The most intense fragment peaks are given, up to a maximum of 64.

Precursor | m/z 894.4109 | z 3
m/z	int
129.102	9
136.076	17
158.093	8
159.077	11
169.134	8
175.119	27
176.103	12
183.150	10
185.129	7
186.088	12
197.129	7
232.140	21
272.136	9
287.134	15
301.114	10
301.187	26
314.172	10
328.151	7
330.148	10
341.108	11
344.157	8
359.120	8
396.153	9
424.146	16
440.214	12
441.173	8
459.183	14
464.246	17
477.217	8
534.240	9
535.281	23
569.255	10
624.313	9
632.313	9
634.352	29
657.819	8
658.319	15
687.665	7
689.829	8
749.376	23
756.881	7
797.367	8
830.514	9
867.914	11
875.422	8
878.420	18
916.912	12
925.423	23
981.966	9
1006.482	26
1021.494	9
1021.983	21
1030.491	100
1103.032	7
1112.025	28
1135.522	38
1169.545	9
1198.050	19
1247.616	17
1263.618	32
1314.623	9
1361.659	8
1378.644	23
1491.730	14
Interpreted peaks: 175.119 [y1+ +R], 464.246 [y4+ +STT], 535.281 [y5+ +A], 634.352 [y6+ +V], 749.376 [y7+ +D], 878.420 [y8+ +E], 1006.482 [y9+ +Q], 1135.522 [y10+ +E], 1263.618 [y11+ +K], 632.313 [y11++], 1378.644 [y12+ +D], 689.829 [y12++], 1491.730 [y13+ +L], 867.914 [y15++ +NE], 925.423 [y16++ +N[Deamidated]], 981.966 [y17++ +L], 1030.491 [y18++ +P], 1112.025 [y19++ +Y], 1169.545 [y20++ +D], 1198.050 [y21++ +G], 159.077 [b2+ +TG], 287.134 [b3+ +Q], 344.157 [b4+ +G], 459.183 [b5+ +D], 158.093 [y1-NH3+], 916.912 [y16-NH3++], 1021.494 [y18-H2O++], 1021.983 [y18-NH3++], 441.173 [b5-H2O+], 186.088 [internal GQ], 301.114 [internal QGD], 341.108 [internal N[Deamidated]NE-H2O], 359.120 [internal N[Deamidated]NE], 440.214 [internal PLN[Deamidated]N], 569.255 [internal PLN[Deamidated]NE], 136.076 [imm. Y]
Possible identities:
  TGQGDYPLN[Deamidated]NELDKEQEDVASTTR - fairly confident, 90%
  TGQGDYPLNN[Deamidated]ELDKEQEDVASTTR - doubtful, 5%
PTMs: deamidation on N9; Explained intensity: 70%; Cleavages seen: 19 of 23; Precursor neutral mass: 2680.211 Da; Residues whose order the peaks leave open: T1-G2, N10-E11, S21-T23

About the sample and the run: Species of origin: Homo sapiens. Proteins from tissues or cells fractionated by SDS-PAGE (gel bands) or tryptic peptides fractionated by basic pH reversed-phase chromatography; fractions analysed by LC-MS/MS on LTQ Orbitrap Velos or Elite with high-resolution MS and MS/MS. Experimental condition: clinical group: histologically normal; time: adult; material: pancreas; extract: basic reversed-phase peptide fractionation; method: basic reversed-phase fractionation, LTQ Orbitrap Elite; fraction: 14. Proteins were digested with trypsin. The data were collected using HCD fragmentation.